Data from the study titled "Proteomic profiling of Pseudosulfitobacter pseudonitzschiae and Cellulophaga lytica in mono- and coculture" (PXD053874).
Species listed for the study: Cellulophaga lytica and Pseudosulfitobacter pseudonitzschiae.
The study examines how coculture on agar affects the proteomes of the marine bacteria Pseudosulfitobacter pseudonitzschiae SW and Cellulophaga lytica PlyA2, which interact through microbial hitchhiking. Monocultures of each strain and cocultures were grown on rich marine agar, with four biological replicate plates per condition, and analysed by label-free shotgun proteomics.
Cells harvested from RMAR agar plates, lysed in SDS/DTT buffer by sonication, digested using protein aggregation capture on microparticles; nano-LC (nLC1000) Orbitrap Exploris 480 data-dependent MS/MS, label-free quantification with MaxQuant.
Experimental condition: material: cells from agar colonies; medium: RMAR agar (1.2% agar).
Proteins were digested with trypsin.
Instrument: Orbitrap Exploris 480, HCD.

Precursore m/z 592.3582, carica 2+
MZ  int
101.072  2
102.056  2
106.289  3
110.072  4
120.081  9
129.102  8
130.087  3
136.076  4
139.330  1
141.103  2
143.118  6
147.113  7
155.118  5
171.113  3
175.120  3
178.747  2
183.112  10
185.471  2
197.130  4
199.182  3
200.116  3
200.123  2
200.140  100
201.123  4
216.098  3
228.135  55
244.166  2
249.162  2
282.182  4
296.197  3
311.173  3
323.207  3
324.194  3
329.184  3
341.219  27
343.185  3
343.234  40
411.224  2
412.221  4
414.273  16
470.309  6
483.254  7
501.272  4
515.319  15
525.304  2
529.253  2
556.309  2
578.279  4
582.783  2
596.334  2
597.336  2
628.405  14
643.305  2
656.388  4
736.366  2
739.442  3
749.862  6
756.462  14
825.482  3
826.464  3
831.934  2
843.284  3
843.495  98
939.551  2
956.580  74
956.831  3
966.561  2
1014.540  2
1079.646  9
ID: NLISQLTAPVK
Match confidence: confident, 99%
Backbone bonds with an ion: 8 of 10
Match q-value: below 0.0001
Protein match: Malonyl CoA-acyl carrier protein transacylase (Celly_1904, F0RCN0)
Residues: 240-250
Neutral mass: 1182.702 Da
Order not shown by the fragments: N1-L2, P9-V10
Ion assignments:
* 147.113 = y1
* 343.234 = y3
* 414.273 = y4
* 515.319 = y5
* 628.405 = y6
* 756.462 = y7
* 843.495 = y8
* 956.580 = y9
* 228.135 = b2
* 341.219 = b3
* 556.309 = b5
* 129.102 = y1-H2O
* 130.087 = y1-NH3
* 739.442 = y7-NH3
* 825.482 = y8-H2O
* 826.464 = y8-NH3
* 939.551 = y9-NH3
* 323.207 = b3-H2O
* 324.194 = b3-NH3
* 411.224 = b4-NH3
* 200.140 = a2
* 183.112 = internal-IS-H2O
* 197.130 = internal-PV
* 201.123 = internal-IS
* 216.098 = internal-SQ
* 311.173 = internal-ISQ-H2O
* 329.184 = internal-ISQ
* 101.072 = Imm-Q